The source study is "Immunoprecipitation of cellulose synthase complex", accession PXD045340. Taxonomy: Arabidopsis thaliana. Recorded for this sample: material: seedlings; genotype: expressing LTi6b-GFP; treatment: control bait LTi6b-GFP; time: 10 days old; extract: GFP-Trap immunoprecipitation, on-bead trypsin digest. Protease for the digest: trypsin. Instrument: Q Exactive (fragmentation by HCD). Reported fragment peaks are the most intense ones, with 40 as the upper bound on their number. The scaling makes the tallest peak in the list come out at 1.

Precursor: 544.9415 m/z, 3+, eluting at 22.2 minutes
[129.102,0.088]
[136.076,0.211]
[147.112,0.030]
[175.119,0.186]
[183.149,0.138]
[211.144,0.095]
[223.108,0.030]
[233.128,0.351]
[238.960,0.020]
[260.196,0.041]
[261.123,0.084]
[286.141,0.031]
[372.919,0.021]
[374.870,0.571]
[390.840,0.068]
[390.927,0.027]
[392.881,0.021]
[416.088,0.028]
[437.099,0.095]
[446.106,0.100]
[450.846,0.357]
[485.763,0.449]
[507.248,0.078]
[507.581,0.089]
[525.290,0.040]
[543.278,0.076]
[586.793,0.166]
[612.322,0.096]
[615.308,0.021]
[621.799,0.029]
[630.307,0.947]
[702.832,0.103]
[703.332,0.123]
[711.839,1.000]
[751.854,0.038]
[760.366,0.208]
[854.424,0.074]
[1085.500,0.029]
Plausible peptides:
1. LPYSSDVNQSPNRR | near certain
Mods: none
Calculated monoisotopic mass: 1631.8016 Da
Matched intensity: 74%
Bond coverage: 7 of 13
Neutral mass: 1631.803 Da
Assigned peaks: immonium Y (136.076), y1 (175.119), a2 (183.149), b2 (211.144), internal-PY-CO (233.128), internal-PY (261.123), y8++ (485.763), y13+++ (507.248), y13+++ isotope (507.581), y4-NH3 (525.290), y9++ (543.278), y10++ (586.793), y5-NH3 (612.322), y11-NH3++ (621.799), y11++ (630.307), y12-H2O++ (702.832), y12-NH3++ (703.332), y12++ (711.839), y13-NH3++ (751.854), y13++ (760.366), y7-NH3 (854.424)